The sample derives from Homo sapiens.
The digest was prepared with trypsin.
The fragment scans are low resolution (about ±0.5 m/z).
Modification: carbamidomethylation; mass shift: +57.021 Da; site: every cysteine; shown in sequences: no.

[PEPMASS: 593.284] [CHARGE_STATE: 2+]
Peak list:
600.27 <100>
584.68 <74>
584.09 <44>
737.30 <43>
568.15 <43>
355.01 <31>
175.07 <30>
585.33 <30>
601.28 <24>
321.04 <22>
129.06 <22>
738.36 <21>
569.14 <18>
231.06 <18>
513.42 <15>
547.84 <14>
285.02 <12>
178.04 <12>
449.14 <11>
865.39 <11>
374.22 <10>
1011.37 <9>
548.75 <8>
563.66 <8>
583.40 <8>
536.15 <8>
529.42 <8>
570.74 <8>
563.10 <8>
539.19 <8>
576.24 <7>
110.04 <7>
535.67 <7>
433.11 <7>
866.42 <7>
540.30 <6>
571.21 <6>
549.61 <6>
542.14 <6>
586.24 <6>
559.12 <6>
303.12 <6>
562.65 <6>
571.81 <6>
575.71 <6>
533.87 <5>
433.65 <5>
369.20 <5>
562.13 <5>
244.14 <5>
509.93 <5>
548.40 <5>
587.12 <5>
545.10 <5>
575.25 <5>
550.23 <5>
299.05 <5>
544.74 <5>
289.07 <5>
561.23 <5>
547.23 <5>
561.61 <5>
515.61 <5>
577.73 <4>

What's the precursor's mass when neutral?
1184.553 Da [(m/z − 1.00728) × 2].

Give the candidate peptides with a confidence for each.
1) CCKHPEAKR | firm, 99%

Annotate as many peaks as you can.
y1 (175.07); y2 (303.12); y3 (374.22); y5 (600.27); y6 (737.30); y6++ (369.20); y8++ (513.42); b2 (321.04); b3 (449.14); b8 (1011.37); b4-H2O (568.15); y7 or b7-H2O (865.39); precursor-H2O++ (584.68); Imm-H (110.04); y5 13C (601.28); y6 13C (738.36)